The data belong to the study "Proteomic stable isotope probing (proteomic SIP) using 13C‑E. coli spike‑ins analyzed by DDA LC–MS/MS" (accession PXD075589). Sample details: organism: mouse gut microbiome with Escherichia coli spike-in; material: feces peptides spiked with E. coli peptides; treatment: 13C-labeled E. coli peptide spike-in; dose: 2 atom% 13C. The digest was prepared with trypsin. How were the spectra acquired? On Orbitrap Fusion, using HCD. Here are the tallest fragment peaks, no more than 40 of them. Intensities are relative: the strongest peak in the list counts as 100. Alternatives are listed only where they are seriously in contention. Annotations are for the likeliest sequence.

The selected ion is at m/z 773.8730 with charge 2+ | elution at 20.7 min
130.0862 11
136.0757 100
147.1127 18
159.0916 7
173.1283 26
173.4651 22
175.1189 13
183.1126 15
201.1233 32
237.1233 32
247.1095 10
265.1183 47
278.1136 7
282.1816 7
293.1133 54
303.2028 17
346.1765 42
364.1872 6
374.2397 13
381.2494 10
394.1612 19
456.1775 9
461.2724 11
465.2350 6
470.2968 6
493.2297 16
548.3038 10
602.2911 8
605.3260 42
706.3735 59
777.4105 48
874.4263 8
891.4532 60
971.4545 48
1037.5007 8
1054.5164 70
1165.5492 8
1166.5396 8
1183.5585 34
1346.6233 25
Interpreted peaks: y1 at 147.11, y3 at 303.20, y4 at 374.24, y5 at 461.27, y6 at 548.30, y7 at 605.33, y8 at 706.37, y9 at 777.41, y10 at 891.45, y11 at 1054.52, y12 at 1183.56, y13 at 1346.62, b2 at 201.12, b3 at 364.19, b4 at 493.23, y1-17 at 130.09, y10-17 at 874.43, y12-18 at 1165.55, y12-17 at 1166.54, b2-18 at 183.11, b3-18 at 346.18, a2 at 173.13, a4 at 465.24, int TY-28 at 237.12, int TY-18 at 247.11, int TY at 265.12, int YN at 278.11, int YE at 293.11, int TYE at 394.16, int YEY at 456.18, Imm-Y at 136.08
Proposed sequence: VTYEYNATGSSAGVK, secure
Elemental formula: C67H103N17O25
Theoretical neutral mass: 1545.7311 Da
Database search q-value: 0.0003
Measured neutral mass: 1545.731 Da